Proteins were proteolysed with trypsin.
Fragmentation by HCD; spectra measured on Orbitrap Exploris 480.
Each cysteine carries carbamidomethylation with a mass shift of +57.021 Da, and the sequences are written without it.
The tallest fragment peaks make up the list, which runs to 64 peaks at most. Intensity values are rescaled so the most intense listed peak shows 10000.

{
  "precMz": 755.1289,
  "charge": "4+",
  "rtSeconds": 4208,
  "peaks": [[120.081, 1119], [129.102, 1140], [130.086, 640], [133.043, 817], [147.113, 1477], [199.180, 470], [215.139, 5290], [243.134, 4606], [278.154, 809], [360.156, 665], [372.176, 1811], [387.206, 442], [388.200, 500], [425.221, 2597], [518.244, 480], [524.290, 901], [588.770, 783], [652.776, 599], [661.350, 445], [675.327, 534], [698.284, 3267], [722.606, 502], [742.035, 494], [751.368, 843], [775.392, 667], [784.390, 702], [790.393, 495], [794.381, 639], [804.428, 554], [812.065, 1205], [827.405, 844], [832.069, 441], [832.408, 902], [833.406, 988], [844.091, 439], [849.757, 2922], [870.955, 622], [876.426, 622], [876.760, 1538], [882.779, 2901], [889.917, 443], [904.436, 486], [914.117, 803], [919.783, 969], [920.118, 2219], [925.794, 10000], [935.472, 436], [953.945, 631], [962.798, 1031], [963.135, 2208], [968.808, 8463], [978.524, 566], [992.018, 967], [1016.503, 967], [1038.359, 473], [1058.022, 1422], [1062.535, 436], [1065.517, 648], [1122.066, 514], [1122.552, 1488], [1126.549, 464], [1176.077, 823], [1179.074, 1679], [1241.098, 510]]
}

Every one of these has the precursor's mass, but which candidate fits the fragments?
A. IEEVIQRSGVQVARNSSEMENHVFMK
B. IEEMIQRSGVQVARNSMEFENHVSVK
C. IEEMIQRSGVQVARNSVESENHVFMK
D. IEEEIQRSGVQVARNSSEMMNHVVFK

Final answer: A, IEEVIQRSGVQVARNSSEMENHVFMK.

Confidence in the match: 0.99
Peak assignments: 147.113 y1; 278.154 y2; 425.221 y3; 524.290 y4; 661.350 y5; 775.392 y6; 388.200 y6 2+; 904.436 y7; 518.244 y8 2+; 889.917 y15 2+; 953.945 y16 2+; 812.065 y21 3+; 849.757 y22 3+; 882.779 y23 3+; 925.794 y24 3+; 968.808 y25 3+; 243.134 b2; 372.176 b3; 992.018 b18 2+; 1122.066 b20 2+; 1179.074 b21 2+; 832.069 b22 3+; 914.117 b24 3+; 129.102 y1-H2O; 130.086 y1-NH3; 215.139 a2; 120.081 imm. F; 832.408 b22 3+ M+1